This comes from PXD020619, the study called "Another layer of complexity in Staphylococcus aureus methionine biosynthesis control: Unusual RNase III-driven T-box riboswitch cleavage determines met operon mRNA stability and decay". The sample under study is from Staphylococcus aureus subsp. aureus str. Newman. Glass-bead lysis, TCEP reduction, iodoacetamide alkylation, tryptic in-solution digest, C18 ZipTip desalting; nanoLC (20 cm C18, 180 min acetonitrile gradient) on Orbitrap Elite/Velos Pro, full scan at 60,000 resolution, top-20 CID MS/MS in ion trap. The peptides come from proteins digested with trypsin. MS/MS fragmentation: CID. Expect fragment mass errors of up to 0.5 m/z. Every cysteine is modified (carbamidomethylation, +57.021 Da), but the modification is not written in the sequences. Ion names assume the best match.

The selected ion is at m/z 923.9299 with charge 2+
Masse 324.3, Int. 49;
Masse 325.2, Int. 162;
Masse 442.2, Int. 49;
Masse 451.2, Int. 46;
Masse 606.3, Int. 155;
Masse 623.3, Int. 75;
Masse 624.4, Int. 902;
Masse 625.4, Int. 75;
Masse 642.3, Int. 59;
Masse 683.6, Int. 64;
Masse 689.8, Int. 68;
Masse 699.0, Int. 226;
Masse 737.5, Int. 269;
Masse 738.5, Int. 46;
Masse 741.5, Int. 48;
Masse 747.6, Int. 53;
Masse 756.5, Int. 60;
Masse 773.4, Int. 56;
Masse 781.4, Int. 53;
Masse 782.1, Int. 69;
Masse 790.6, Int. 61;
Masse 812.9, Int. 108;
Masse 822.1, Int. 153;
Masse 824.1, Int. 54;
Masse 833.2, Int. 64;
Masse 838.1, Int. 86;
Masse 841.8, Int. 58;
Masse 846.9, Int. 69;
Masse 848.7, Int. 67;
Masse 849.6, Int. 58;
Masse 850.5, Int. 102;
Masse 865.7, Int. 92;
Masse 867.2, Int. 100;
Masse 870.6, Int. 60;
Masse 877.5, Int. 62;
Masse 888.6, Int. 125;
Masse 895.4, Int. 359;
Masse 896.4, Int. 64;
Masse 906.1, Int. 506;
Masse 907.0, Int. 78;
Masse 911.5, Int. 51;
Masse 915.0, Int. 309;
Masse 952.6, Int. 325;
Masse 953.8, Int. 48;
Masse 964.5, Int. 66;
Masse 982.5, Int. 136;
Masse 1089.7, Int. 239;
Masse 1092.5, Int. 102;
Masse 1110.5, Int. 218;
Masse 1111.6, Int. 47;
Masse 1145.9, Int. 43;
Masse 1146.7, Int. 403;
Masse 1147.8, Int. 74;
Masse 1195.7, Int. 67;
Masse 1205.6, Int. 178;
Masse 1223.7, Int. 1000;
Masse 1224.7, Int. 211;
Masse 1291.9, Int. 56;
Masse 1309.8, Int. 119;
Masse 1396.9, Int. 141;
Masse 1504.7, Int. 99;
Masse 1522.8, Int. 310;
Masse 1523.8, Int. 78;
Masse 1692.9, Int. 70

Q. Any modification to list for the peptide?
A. The answer is yes: a heavy SILAC label on K17.

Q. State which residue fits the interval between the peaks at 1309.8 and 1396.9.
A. The interval measures 87.1 and matches serine (S), residue mass 87.0.

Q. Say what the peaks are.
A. 325.2 y3, 451.2 b4, 606.3 y6-H2O, 624.4 y6, 625.4 y6 13C, 699.0 y13(2+), 737.5 y7, 738.5 y7 13C, 756.5 y14(2+), 812.9 y15-H2O(2+), 822.1 y15(2+), 838.1 b16-H2O(2+), 846.9 b16(2+), 848.7 y8-NH3, 850.5 y16(2+), 865.7 y8, 877.5 b8-H2O, 895.4 b8, 896.4 b8 13C, 915.0 p-H2O(2+), 952.6 y9, 964.5 b9-H2O, 982.5 b9, 1089.7 y10, 1092.5 b10-H2O, 1110.5 b10, 1111.6 b10 13C, 1146.7 y11, 1147.8 y11 13C, 1195.7 a11, 1205.6 b11-H2O, 1223.7 b11, 1224.7 b11 13C, 1291.9 y12-H2O, 1309.8 y12, 1396.9 y13, 1504.7 b14-H2O, 1522.8 b14, 1523.8 b14 13C, 1692.9 b16

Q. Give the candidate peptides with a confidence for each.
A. FGMDSYGHSQLPSDGLK[Label:13C(6)15N(2)] [near certain]

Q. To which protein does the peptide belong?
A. Sigma factor sigB regulation protein (rsbU, A0A0H3KE27), residues 169 to 185.